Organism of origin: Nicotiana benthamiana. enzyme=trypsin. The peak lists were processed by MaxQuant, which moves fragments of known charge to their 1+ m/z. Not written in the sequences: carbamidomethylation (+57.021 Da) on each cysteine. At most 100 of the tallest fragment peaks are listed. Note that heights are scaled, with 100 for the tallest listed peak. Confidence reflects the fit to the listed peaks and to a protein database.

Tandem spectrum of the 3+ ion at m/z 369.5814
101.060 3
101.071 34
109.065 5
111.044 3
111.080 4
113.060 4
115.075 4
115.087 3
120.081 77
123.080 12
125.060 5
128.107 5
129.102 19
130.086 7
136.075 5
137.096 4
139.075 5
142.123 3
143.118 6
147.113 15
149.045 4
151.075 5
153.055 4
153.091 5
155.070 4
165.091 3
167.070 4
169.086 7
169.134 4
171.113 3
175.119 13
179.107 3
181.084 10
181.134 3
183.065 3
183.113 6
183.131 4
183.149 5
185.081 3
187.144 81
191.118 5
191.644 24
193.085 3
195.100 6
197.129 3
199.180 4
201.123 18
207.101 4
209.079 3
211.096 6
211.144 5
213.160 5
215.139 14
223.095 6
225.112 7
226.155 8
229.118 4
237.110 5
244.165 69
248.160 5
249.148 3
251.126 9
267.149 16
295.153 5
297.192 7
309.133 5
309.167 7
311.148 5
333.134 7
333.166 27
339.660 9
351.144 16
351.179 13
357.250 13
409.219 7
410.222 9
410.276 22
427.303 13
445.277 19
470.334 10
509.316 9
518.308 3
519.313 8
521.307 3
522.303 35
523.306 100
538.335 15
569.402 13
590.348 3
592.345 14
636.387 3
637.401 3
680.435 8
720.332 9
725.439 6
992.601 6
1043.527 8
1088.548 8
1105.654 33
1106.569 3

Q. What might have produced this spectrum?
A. KAPIQVIIPK (99%)

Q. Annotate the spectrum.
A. 101.071 [Q immonium]; 129.102 [y1-H2O]; 130.086 [y1-NH3]; 147.113 [y1]; 183.113 [b2-NH3]; 197.129 [b4-NH3++]; 226.155 [y2-H2O]; 244.165 [y2]; 297.192 [b3]; 357.250 [y3]; 410.276 [b4]; 470.334 [y4]; 521.307 [b5-NH3]; 538.335 [b5]; 569.402 [y5]; 637.401 [b6]; 680.435 [y6-NH3]

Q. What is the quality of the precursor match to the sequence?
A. m/z calculated: 369.5814. Resulting error: 0.0 ppm.